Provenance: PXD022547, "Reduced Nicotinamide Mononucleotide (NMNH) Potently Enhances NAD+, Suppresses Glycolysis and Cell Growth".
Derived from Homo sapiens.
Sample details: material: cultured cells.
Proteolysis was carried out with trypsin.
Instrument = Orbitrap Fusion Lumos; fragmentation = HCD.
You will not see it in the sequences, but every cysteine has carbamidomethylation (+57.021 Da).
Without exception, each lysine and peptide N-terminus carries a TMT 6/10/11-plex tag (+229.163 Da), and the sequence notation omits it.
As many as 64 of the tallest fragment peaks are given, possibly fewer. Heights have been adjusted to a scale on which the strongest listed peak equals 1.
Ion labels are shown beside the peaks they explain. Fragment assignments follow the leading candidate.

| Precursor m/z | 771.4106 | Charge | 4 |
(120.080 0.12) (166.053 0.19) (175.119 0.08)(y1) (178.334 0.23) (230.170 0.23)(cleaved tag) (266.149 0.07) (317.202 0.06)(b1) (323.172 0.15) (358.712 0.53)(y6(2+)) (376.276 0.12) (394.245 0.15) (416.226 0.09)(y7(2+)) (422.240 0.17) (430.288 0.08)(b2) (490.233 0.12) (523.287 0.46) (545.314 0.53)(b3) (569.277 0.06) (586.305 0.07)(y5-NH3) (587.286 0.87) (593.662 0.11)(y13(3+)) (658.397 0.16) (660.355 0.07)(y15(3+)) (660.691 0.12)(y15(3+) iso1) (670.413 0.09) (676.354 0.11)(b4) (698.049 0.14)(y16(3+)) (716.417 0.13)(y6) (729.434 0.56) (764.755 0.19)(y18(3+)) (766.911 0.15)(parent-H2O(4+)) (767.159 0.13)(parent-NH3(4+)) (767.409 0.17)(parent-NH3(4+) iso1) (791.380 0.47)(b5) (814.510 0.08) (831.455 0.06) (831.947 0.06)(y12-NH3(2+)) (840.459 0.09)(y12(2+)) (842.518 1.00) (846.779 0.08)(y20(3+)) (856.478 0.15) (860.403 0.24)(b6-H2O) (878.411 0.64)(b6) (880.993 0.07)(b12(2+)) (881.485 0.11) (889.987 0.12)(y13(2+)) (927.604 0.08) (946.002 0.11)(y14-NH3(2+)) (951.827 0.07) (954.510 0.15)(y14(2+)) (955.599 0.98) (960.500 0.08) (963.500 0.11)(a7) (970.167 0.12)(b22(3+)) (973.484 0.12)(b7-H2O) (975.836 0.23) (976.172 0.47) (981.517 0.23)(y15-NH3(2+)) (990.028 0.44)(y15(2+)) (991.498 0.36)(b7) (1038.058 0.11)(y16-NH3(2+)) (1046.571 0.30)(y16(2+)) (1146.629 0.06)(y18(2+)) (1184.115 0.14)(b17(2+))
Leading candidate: SLDMDSIIAEVKAQYEDIANRSR [99%]
Modified residues: only the fixed ones
Chemical formula: C126[13C]8H222N34[15N]2O44S
Backbone bonds with an ion: 15 of 22